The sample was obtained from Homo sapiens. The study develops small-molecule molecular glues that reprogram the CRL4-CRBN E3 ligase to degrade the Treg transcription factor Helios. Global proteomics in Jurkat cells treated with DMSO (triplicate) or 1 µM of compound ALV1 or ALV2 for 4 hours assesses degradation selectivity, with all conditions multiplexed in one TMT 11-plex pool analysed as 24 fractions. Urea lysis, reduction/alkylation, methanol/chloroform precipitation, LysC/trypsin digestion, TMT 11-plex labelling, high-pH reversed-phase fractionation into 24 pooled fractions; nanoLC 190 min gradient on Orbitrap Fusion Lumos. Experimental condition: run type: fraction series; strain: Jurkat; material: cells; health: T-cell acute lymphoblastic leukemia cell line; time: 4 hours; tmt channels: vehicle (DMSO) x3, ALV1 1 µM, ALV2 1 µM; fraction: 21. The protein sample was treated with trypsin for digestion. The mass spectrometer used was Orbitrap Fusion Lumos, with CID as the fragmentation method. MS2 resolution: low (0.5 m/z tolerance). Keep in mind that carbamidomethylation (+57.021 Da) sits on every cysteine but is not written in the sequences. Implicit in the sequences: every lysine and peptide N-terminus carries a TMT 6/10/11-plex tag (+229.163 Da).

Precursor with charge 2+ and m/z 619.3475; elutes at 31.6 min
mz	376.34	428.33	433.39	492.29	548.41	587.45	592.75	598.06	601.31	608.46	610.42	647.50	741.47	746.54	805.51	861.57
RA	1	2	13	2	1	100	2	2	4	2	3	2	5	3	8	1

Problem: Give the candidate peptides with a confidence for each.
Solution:
#1 M(ox)DVVDGK - 99%

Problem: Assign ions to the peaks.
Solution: 376.34 -> y1, 433.39 -> y2, 492.29 -> b2, 548.41 -> y3, 610.42 -> precursor-H2O 2+, 746.54 -> y5, 805.51 -> b5